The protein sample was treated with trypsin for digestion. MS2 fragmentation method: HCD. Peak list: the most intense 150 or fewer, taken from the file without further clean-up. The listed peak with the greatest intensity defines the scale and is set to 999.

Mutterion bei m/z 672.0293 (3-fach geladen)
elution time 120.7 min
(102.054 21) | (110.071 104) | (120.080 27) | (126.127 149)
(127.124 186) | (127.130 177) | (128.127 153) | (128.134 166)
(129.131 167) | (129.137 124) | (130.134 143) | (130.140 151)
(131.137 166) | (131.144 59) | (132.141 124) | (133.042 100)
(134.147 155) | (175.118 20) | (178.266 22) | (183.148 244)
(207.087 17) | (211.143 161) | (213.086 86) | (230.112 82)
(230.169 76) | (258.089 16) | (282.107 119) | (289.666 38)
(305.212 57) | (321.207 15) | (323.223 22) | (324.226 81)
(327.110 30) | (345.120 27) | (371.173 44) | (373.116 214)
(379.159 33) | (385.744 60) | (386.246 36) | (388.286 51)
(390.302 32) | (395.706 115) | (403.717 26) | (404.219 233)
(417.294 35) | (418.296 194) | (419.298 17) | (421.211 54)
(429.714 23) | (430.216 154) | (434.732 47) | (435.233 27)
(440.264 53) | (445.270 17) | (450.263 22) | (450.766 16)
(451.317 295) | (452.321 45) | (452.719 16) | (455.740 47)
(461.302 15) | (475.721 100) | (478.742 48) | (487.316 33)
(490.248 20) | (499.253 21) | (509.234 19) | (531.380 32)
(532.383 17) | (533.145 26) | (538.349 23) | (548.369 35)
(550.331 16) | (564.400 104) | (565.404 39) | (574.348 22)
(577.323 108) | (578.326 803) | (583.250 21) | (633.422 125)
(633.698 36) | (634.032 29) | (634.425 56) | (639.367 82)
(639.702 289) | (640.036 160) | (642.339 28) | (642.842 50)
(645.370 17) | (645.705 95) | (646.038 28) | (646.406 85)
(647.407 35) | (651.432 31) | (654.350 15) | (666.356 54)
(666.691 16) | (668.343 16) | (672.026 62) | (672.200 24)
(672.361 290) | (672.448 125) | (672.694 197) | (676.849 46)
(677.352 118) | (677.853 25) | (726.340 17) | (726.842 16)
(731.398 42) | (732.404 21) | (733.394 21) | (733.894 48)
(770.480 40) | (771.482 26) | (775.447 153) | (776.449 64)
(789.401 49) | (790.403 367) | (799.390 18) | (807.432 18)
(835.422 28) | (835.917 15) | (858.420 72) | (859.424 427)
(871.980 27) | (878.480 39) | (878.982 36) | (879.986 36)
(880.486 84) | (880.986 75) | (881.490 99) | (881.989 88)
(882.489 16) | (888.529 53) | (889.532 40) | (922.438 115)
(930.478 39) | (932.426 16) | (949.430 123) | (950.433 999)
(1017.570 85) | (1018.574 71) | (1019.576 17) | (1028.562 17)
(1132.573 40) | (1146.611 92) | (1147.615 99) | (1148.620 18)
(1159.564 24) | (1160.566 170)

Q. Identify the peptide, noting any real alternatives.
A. (+304.21)-ILDEIEEHS(+79.97)IK(+304.21)
Estimated confidence: secure, 99%
Could also be: none found

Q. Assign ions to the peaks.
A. 102.054 E immonium; 110.071 H immonium; 126.127 reporter; 127.124 reporter; 127.130 reporter; 128.127 reporter; 128.134 reporter; 129.131 reporter; 129.137 reporter; 130.134 reporter; 130.140 reporter; 131.137 reporter; 131.144 reporter; 132.141 reporter; 134.147 reporter; 305.212 intact tag; 385.744 y4-H3PO4(2+); 386.246 y4-H3PO4(2+) isotope; 390.302 a1; 418.296 b1; 419.298 b1 isotope; 434.732 y4(2+); 435.233 y4(2+) isotope; 450.263 y5-H3PO4(2+); 450.766 y5-H3PO4(2+) isotope; 451.317 y1; 452.321 y1 isotope; 490.248 y5-H2O(2+); 499.253 y5(2+); 509.234 int(IEEH); 531.380 b2; 532.383 b2 isotope; 564.400 y2; 565.404 y2 isotope; 633.422 y3-H3PO4; 634.425 y3-H3PO4 isotope; 639.367 precursor-H3PO4(3+); 642.339 b8(2+); 646.406 b3; 647.407 b3 isotope; 666.356 precursor-NH3(3+); 666.691 precursor-NH3(3+) isotope; 672.026 precursor(3+); 676.849 b9-H3PO4(2+); 731.398 y3; 732.404 y3 isotope; 733.394 b10-H3PO4(2+); 770.480 y4-H3PO4; 771.482 y4-H3PO4 isotope; 775.447 b4; 776.449 b4 isotope; 888.529 b5; 889.532 b5 isotope; 1017.570 b6; 1018.574 b6 isotope; 1019.576 b6 2nd isotope; 1028.562 y6-H3PO4; 1146.611 b7; 1147.615 b7 isotope; 1148.620 b7 2nd isotope